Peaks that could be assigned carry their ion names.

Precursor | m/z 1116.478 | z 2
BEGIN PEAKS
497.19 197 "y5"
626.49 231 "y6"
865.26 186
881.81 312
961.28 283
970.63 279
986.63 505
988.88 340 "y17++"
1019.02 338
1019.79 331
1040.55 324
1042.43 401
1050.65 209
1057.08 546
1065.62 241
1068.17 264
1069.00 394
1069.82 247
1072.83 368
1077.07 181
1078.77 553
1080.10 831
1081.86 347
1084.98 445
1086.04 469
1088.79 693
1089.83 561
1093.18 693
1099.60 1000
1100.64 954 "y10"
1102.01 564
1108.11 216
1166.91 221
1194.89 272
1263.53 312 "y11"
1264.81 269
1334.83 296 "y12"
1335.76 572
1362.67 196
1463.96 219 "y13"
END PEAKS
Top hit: QQQQQQEAYDEDDEPAGPR, probability 90%
Mods: none
Formula: C90H134N28O39
Calculated monoisotopic mass: 2230.9363 Da
Matched intensity: 16%
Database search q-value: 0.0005
Taxon: Selaginella moellendorffii
Measured neutral mass: 2230.941 Da

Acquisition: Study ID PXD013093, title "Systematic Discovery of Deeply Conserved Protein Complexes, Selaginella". Sample from Selaginella moellendorffii. Experimental condition: run type: fraction series; material: green tissue; extract: native protein extract, size exclusion chromatography; fraction: SEC fraction 04. Protein digestion was performed with trypsin. The mass spectrometer was Orbitrap Fusion Lumos. Fragment m/z values are accurate only to about 0.5.